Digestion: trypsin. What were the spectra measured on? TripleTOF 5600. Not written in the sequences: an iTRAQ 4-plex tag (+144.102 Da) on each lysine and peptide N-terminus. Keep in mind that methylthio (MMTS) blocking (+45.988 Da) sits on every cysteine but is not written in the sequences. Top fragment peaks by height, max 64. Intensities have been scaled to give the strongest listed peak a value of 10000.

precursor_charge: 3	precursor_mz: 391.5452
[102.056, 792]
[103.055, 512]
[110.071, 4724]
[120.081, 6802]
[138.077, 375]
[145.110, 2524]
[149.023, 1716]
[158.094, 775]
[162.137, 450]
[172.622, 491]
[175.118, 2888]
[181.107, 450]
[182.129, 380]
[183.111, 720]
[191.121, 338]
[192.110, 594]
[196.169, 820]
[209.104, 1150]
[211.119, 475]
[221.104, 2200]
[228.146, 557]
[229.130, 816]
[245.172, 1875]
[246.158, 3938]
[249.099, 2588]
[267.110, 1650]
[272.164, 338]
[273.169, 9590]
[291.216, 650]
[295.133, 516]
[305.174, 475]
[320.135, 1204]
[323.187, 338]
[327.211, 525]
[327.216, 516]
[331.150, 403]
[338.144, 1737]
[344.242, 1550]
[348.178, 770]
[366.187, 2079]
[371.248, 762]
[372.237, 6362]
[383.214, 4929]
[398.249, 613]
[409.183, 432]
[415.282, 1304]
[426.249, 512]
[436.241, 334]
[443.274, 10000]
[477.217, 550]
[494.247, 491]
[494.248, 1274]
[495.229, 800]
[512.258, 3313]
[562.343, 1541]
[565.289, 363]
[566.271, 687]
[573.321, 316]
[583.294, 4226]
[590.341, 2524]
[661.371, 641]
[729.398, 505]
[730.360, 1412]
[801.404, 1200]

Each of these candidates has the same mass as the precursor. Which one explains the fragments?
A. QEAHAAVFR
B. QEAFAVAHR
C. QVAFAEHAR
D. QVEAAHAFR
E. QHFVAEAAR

The answer is C, QVAFAEHAR.

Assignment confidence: 99%
Peak labels: 443.274: b3 | 273.169: b1 | 120.081: immonium F | 372.237: b2 | 383.214: y3 | 110.071: immonium H | 583.294: y5 | 246.158: y2 | 512.258: y4 | 175.118: y1 | 249.099: int. EH-H2O | 145.110: whole tag | 590.341: b4 | 366.187: y3-NH3 | 245.172: a1 | 338.144: int. AEH | 267.110: int. EH | 344.242: a2 | 562.343: a4 | 730.360: y6 | 415.282: a3 | 320.135: int. AEH-H2O | 801.404: y7 | 209.104: int. HA | 229.130: y2-NH3 | 495.229: y4-NH3 | 102.056: immonium E | 158.094: y1-NH3 | 566.271: y5-NH3 | 661.371: b5 | 192.110: y3^2 | 228.146: y2-H2O | 426.249: b3-NH3 | 494.247: y4-H2O | 181.107: int. HA-CO | 409.183: int. AEHA | 565.289: y5-H2O | 573.321: b4-NH3